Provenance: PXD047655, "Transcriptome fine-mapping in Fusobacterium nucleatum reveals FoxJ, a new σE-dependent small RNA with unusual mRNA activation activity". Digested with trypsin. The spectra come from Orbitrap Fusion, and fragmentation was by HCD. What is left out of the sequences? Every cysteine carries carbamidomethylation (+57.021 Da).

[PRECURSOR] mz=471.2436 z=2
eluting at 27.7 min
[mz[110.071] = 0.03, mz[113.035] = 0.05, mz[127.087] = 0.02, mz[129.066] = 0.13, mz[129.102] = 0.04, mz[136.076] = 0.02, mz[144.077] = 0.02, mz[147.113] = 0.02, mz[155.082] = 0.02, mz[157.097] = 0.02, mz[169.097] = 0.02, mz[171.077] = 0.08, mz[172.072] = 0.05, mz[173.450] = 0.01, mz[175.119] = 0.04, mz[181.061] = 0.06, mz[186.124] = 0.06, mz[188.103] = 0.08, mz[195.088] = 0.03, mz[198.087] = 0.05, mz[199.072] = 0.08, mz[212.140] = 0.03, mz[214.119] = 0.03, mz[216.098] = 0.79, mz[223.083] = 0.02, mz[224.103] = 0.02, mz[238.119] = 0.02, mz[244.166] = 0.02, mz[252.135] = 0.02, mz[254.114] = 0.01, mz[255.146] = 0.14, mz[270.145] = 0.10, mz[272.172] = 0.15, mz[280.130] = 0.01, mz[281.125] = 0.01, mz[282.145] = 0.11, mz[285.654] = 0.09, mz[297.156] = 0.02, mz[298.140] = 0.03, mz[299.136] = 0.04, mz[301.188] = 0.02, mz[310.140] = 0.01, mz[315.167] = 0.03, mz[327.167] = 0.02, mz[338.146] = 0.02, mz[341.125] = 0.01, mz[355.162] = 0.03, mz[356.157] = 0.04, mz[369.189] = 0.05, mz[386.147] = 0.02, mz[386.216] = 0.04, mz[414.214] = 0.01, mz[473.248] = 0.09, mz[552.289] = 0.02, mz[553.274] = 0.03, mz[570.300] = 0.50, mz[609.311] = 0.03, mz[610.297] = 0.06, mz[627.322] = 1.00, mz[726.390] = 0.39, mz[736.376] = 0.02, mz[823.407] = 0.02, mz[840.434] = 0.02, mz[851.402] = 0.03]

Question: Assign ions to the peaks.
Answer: {"627.32": "y6", "216.10": "b2", "570.30": "y5", "726.39": "y7", "272.17": "y2", "255.15": "y2-NH3", "285.65": "y5^2", "473.25": "y4", "199.07": "b2-NH3", "188.10": "a2", "610.30": "y6-NH3", "186.12": "int(NV-CO)", "369.19": "y3-NH3", "198.09": "b2-H2O", "386.22": "y3", "299.14": "int(PSN)", "175.12": "y1", "129.10": "int(VG-CO)", "356.16": "int(GPSN)", "315.17": "b3", "609.31": "y6-H2O", "553.27": "y5-NH3", "298.14": "b3-NH3", "214.12": "int(NV)", "355.16": "b4-NH3", "823.41": "y8-NH3", "127.09": "int(GP-CO)", "297.16": "b3-H2O", "155.08": "int(GP)", "552.29": "y5-H2O", "157.10": "int(VG)", "840.43": "y8", "281.13": "int(PSN-H2O)"}

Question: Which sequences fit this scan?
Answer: TNVGPSNPR
Certainty: 99%
Runners-up: nothing close

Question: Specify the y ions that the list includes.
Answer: y1, y2, y3, y4, y5, y6, y7 and y8.